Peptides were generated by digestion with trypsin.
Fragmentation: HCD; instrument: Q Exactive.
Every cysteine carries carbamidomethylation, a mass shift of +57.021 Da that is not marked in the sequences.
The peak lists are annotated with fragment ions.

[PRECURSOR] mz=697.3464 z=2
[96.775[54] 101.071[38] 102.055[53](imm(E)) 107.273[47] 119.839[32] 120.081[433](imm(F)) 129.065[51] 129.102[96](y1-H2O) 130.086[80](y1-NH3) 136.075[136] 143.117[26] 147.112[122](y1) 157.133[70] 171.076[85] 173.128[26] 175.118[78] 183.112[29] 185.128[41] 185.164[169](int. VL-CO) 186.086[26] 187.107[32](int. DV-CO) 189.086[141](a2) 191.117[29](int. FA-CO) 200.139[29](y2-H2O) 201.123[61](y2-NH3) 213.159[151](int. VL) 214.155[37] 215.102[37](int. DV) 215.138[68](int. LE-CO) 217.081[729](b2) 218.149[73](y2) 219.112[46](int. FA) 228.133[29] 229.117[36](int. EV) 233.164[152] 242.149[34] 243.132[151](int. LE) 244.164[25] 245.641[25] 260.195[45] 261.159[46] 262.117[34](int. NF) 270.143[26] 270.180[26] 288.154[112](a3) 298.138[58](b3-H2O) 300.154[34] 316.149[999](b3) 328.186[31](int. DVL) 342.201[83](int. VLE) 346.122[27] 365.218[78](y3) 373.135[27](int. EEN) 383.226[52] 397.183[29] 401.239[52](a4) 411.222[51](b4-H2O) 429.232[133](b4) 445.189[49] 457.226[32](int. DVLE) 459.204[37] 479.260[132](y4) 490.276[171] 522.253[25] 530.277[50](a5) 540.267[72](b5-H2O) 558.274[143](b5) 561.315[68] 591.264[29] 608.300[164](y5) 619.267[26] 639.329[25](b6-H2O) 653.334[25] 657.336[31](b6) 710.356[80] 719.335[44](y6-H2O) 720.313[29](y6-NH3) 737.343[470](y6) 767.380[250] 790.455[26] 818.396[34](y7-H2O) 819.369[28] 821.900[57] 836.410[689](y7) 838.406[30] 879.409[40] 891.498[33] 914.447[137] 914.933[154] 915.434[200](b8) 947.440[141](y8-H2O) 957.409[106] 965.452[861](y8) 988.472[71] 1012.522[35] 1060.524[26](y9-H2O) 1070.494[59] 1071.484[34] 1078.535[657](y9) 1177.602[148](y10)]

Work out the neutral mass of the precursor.
Mass (neutral) 1392.678 Da, computed as (m/z − 1.00728) × 2.

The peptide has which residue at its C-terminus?
Lysine, written K.

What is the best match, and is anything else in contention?
1. TDVLEVEENFAK | confident

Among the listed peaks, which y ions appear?
y1, y2, y3, y4, y5, y6, y7, y8, y9 and y10.